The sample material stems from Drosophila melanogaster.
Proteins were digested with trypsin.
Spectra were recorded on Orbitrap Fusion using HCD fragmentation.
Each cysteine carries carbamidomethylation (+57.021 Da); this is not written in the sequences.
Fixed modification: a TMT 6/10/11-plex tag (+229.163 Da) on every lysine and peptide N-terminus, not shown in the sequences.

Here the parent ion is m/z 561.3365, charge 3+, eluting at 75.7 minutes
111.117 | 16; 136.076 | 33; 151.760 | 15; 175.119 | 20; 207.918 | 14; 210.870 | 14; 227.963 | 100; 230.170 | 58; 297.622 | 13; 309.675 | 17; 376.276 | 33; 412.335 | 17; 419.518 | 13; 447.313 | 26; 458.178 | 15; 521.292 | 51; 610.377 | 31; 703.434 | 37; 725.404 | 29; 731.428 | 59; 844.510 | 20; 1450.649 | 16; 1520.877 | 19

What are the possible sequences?
AYGPIIIDYAK
Estimated probability: 0.99
Runners-up: -

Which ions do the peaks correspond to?
  136.08 Y immonium
  230.17 whole tag
  376.28 y1
  447.31 y2
  521.29 b3
  610.38 y3
  703.43 a5
  725.40 y4
  731.43 b5
  844.51 b6